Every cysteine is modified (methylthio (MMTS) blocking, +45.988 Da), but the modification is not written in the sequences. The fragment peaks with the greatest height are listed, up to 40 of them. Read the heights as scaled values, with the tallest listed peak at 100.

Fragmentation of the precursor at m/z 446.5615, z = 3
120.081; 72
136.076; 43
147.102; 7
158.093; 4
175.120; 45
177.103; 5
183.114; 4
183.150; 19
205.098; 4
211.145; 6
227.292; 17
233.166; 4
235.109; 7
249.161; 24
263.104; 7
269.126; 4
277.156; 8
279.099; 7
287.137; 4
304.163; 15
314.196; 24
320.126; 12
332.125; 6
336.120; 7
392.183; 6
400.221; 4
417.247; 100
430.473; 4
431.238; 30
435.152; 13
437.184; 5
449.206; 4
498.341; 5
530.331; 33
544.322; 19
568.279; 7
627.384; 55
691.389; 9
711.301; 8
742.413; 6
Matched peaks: {"175.120": "y1+ +R", "304.163": "y2+ +E", "417.247": "y3+ +L", "530.331": "y4+ +I", "627.384": "y5+ +P", "314.196": "y5++", "742.413": "y6+ +D", "277.156": "b2+ +LY", "392.183": "b3+ +D", "449.206": "b4+ +G", "711.301": "b6+ +FD", "158.093": "y1-NH3+", "287.137": "y2-NH3+", "400.221": "y3-NH3+", "249.161": "a2+", "177.103": "int(GF-CO)", "183.150": "int(PI-CO)", "205.098": "int(GF)", "211.145": "int(PI)", "235.109": "int(FD-CO)", "263.104": "int(FD)", "279.099": "int(YD)", "320.126": "int(DGF)", "336.120": "int(YDG)", "435.152": "int(DGFD)", "120.081": "imm F", "136.076": "imm Y"}
Sequence: LYDGFDPILER [almost certain, 99%]
Monoisotopic mass: 1336.6663 Da
Mass error: -2.7 ppm
Share of listed intensity explained: 82%
Backbone bonds with an ion: 9 of 10
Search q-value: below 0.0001
Protein match: Sucrose-phosphate synthase 1 (SPS1, Q94BT0)
Location: 397-407
Taxon: Arabidopsis thaliana
Precursor neutral mass: 1336.663 Da

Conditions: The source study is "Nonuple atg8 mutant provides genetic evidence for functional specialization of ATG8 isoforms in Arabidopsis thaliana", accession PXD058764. The sample was prepared from Arabidopsis thaliana. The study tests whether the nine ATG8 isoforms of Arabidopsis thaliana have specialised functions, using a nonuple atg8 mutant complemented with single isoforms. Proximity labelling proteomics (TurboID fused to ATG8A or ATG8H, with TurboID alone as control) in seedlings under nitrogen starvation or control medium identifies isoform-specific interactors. Recorded for this sample: strain: Col-0; material: seedlings, 7-day-old; extract: streptavidin pull-down of biotinylated proteins, on-bead trypsin digest. Digestion was done with trypsin. Recorded with HCD fragmentation (instrument: Orbitrap Exploris 480).